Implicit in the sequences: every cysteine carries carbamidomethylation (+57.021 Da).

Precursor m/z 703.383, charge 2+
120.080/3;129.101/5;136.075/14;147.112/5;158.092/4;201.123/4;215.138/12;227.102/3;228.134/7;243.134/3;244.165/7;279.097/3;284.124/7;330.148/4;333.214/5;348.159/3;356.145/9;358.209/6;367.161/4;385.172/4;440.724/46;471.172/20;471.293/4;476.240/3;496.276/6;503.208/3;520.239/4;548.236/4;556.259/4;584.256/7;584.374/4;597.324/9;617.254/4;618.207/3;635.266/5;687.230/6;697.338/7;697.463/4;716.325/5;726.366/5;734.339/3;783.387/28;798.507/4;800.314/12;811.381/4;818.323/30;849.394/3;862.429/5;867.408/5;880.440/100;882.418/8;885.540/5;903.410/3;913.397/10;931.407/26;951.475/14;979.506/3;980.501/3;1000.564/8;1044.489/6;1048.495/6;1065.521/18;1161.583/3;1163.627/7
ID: ELYDSTLLLNPK, 90%
PTMs: none
Theoretical neutral mass: 1404.7500 Da
Share of listed intensity explained: 16%
Bond coverage: 10 of 11
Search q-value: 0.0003
Residues the ladder does not order: E1-L2
Peak labels: 147.11 -> y1+ +K, 244.17 -> y2+ +P, 358.21 -> y3+ +N, 471.29 -> y4+ +L, 584.37 -> y5+ +L, 697.46 -> y6+ +L, 798.51 -> y7+ +T, 885.54 -> y8+ +S, 1000.56 -> y9+ +D, 1163.63 -> y10+ +Y, 243.13 -> b2+ +EL, 129.10 -> y1-H2O+, 503.21 -> b4-H2O+, 215.14 -> a2+, 136.08 -> immonium Y
Another precursor seems to contribute: ISM(ox)PEEDLLNAPGETYSVK, 3+, precursor 703.67. Ions: 201.12 -> b2+, 333.21 -> y3+, 348.16 -> b3+, 496.28 -> y4+, 597.32 -> y5+, 726.37 -> y6+, 783.39 -> y7+, 818.32 -> b7+, 880.44 -> y8+, 931.41 -> b8+, 951.48 -> y9+, 1044.49 -> b9+, 1065.52 -> y10+

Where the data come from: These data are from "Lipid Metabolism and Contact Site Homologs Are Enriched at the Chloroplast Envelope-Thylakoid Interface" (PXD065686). Sample organism: Lathyrus oleraceus. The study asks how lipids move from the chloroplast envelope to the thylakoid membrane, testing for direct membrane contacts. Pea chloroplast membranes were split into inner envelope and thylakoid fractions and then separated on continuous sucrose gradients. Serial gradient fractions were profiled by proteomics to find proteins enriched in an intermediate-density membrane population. Sample details: material: chloroplast membrane fraction; extract: sucrose gradient membrane fraction, in-gel tryptic digest. Enzymatic digestion was performed using trypsin. The data come from Orbitrap Eclipse.